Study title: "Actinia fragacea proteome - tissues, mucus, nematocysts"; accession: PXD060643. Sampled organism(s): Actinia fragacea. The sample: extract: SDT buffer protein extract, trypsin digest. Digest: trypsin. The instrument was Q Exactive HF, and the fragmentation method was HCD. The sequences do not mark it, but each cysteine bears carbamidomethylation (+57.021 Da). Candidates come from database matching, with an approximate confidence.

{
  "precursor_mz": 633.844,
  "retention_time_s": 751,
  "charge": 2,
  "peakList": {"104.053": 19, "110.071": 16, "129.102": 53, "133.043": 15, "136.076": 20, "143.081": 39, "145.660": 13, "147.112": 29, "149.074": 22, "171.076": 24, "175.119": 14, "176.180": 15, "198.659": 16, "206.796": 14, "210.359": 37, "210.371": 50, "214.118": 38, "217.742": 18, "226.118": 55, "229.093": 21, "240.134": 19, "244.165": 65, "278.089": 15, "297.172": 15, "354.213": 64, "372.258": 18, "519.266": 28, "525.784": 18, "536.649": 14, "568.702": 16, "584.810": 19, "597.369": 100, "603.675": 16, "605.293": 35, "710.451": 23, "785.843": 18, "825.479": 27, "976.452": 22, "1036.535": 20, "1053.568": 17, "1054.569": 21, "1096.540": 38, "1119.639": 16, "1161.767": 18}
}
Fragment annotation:
- y1 +K, 147.112
- y2 +P, 244.165
- y3 +K, 372.258
- y5 +PQ, 597.369
- y6 +L, 710.451
- y7 +D, 825.479
- y9 +NN, 1053.568
- b2 +VN, 214.118
- y1-H2O, 129.102
- y9-NH3, 1036.535
- internal-PQK, 354.213
- y9 M+1, 1054.569
ID: VNNNDLPQKPK [0.99]
Elemental formula: C54H91N17O18
Cleavages seen: 7 of 10
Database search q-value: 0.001
Precursor neutral mass: 1265.673 Da
Order not fixed by the main ion series: V1-N2, P7-Q8